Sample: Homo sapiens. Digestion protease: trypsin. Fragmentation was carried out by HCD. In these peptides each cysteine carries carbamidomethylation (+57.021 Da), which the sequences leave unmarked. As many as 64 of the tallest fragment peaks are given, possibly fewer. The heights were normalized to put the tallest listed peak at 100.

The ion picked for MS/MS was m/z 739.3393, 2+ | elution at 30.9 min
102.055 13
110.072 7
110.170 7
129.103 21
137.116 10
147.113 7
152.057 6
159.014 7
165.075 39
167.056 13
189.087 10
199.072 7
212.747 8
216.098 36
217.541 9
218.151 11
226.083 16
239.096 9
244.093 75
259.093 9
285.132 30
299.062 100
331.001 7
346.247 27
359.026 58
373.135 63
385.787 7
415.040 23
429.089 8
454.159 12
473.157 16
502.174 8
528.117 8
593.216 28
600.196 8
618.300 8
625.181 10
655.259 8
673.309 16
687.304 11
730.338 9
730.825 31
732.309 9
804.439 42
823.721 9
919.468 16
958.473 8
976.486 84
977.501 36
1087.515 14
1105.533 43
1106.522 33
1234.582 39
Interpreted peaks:
102.055  immonium E
129.103  y1-H2O
147.113  y1
216.098  a2
218.151  y2
226.083  b2-H2O
244.093  b2
259.093  int. EE
346.247  y3
373.135  b3
502.174  b4
673.309  y12-H2O++
730.338  precursor-H2O++
730.825  precursor-NH3++
804.439  y7
919.468  y8
958.473  y9-H2O
976.486  y9
1087.515  y10-H2O
1105.533  y10
1234.582  y11
Top candidate: NEEEGN(deam)SEEIKAK
Chance of being right: 0.99
Modified residues: deamidation on N6
Formula: C59H96N16O28
Calculated monoisotopic mass: 1476.6580 Da
Precursor error: +4.1 ppm
Matched intensity: 51%
Source protein: CAAX prenyl protease 1 homolog (ZMPSTE24, O75844)
Location: 304-316
Protein's organism: Homo sapiens
Order not fixed by the main ion series: N1-E2, S7-I10